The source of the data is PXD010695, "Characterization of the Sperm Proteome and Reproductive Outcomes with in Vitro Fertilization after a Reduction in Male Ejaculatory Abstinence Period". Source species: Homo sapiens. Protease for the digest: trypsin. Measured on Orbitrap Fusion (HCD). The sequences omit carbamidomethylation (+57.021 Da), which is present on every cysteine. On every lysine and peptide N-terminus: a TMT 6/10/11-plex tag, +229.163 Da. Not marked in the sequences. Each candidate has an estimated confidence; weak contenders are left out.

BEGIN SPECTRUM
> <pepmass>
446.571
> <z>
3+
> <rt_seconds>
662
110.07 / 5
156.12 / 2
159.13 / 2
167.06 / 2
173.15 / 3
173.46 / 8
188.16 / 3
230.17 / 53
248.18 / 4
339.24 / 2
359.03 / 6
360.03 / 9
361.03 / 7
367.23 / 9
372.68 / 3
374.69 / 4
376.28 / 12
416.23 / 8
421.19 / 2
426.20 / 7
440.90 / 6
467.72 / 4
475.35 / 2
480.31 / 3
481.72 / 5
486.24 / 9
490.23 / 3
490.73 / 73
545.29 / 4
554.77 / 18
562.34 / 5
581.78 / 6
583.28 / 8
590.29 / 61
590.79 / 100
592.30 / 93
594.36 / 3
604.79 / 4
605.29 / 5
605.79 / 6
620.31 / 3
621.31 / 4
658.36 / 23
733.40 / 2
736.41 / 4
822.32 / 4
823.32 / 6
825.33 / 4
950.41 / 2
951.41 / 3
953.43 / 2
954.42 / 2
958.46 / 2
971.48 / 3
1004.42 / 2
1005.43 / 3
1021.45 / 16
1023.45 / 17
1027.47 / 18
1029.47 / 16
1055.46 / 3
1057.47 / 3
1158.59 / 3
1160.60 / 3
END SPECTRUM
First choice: unidentified
Measured neutral mass: 1336.691 Da